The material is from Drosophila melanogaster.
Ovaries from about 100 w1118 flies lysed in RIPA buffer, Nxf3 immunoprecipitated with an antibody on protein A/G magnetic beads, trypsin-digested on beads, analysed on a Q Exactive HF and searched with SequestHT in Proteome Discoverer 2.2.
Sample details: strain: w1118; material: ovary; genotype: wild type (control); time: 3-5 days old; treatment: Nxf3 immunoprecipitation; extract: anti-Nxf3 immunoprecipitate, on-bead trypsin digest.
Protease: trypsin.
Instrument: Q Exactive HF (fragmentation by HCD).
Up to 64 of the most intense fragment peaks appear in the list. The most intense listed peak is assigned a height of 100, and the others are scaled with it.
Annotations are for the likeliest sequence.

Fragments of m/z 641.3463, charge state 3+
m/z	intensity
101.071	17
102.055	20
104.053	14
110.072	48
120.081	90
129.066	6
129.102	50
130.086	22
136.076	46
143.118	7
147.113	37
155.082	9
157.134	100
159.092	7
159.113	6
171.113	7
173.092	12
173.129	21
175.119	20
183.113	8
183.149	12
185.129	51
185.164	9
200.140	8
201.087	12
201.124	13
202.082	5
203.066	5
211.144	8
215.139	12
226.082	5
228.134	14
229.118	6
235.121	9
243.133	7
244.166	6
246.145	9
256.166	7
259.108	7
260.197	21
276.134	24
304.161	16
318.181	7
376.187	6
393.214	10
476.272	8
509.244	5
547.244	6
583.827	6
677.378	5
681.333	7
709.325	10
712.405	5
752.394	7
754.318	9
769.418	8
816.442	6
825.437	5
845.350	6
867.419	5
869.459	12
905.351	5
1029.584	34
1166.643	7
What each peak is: y1 = 147.113 | y2 = 260.197 | y4 = 476.272 | y9 = 1029.584 | y10 = 1166.643 | y10(2+) = 583.827 | y14(2+) = 769.418 | y16(2+) = 869.459 | b2 = 185.129 | b3 = 256.166 | y1-H2O = 129.102 | y1-NH3 = 130.086 | a2 = 157.134 | E immonium = 102.055 | H immonium = 110.072
Plausible peptides:
* ALAENSGLHPIETLSELK (confident)
Mods: none; Molecular formula: C84H140N22O29; Error: +0.7 ppm; Intensity explained: 44%; Bond coverage: 8 of 17; Termini: one end was not made by the enzyme; Order not fixed by the main ion series: A1-L2, N5-L8, P10-L14, S15-E16